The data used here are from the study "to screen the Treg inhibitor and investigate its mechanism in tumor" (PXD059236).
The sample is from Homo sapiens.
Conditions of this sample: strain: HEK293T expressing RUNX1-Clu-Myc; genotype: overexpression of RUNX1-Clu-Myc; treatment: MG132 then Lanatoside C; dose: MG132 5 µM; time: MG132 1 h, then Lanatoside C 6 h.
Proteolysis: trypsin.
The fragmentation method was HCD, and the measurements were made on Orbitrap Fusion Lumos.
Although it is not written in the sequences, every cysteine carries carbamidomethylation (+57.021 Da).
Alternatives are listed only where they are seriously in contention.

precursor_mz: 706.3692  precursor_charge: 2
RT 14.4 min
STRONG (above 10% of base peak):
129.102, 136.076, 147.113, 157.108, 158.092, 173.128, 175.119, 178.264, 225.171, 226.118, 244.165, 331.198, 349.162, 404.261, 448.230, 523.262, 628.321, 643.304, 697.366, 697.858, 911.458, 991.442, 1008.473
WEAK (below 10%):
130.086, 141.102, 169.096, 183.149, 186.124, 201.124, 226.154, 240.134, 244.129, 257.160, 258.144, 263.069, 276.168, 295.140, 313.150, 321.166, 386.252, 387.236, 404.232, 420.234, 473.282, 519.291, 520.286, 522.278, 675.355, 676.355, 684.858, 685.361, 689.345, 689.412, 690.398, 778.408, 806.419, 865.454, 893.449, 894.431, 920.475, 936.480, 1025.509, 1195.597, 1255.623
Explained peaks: 136.076 (imm Y), 157.108 (y1-H2O), 158.092 (y1-NH3), 173.128 (int. LS-CO), 175.119 (y1), 201.124 (int. LS), 244.129 (int. N[Deamidated]K), 276.168 (y2), 386.252 (y3-H2O), 387.236 (y3-NH3), 404.261 (y3), 519.291 (y4), 520.286 (b4), 628.321 (y11++), 697.366 (prec-H2O++), 697.858 (prec-NH3++), 778.408 (y7), 806.419 (b7), 865.454 (a8), 893.449 (b8), 991.442 (b9-NH3), 1008.473 (b9), 1255.623 (y11)
Candidates:
#1 RLSYNTASN[Deamidated]KTR (confidence 99%)
Modifications: deamidation on N9
Chemical formula: C58H98N20O21
Theoretical neutral mass: 1410.7215 Da
Mass error: +1.6 ppm
Bonds covered: 8 of 11
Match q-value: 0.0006
Taxon: Homo sapiens
Order not fixed by the main ion series: L2-Y4, T6-A7